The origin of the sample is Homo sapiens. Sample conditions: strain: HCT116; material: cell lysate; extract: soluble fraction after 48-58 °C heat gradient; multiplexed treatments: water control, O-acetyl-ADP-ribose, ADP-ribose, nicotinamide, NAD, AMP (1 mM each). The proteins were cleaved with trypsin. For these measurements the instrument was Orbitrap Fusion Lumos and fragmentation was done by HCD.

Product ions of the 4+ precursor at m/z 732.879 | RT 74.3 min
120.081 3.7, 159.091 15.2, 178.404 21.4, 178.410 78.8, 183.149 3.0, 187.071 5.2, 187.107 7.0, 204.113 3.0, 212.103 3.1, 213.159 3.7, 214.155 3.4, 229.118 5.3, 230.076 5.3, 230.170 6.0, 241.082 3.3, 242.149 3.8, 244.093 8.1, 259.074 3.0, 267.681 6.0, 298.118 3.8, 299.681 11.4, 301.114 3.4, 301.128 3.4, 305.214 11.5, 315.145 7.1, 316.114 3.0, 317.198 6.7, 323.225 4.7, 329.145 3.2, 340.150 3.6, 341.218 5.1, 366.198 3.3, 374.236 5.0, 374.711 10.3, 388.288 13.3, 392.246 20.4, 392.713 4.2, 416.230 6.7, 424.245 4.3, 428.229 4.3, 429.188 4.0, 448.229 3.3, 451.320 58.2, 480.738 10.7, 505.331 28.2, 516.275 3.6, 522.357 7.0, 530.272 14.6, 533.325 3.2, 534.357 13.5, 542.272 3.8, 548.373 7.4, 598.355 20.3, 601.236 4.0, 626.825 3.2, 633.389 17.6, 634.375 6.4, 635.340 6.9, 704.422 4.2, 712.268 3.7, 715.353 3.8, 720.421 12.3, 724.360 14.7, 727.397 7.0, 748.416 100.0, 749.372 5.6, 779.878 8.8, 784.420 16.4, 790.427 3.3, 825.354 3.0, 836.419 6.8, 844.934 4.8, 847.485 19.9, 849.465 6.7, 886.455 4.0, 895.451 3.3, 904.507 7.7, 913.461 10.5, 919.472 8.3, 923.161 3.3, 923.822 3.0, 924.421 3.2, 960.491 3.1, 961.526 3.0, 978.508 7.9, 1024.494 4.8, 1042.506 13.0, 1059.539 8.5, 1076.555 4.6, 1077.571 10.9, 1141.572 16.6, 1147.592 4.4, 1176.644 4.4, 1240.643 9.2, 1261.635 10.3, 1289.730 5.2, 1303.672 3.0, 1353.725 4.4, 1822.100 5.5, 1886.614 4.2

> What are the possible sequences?
[+304.2071]-SLQDVGGDANWQLVVEEGEM[+15.9949]K[+304.2071] (confidence 99%)

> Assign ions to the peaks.
- 748.42: b4
- 451.32: y1
- 505.33: b2
- 392.25: b1
- 598.36: y2
- 847.49: b5
- 633.39: b3
- 1141.57: y7
- 784.42: y4
- 159.09: immonium W
- 534.36: y2-CH4SO
- 1042.51: y6
- 720.42: a4
- 305.21: whole tag
- 299.68: y2^2
- 1077.57: y7-CH4SO
- 913.46: y5
- 1261.64: b10
- 1240.64: y8
- 244.09: internal QD
- 978.51: y6-CH4SO
- 904.51: b6
- 315.15: internal WQ
- 727.40: y3
- 849.47: y5-CH4SO
- 267.68: y2-CH4SO^2
- 230.08: internal GGD
- 229.12: internal VE
- 187.07: internal DA
- 1289.73: y9-CH4SO
- 341.22: internal QLV
- 1024.49: y6-H2O
- 1076.56: b8
- 1147.59: b9
- 1176.64: y8-CH4SO
- 1353.73: y9
- 428.23: internal WQL
- 392.71: y4^2
- 429.19: internal NWQ
- 542.27: internal NWQL
- 242.15: internal LQ
- 213.16: internal LV
- 301.11: internal DAN
- 214.16: internal LQ-CO
- 301.13: internal NW
- 895.45: y5-H2O
- 448.23: y5-H2O^2
- 329.15: internal DVGG
- 961.53: b7
- 316.11: internal EEG

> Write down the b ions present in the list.
b1, b2, b3, b4, b5, b6, b7, b8, b9 and b10.

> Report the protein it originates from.
Ceramide transfer protein (CERT1, Q9Y5P4), residues 408 to 428.

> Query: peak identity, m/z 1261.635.
Ion b10 is the peak at m/z 1261.635: the first 10 residues (SLQDVGGDAN), charge 1+.

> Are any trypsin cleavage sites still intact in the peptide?
No.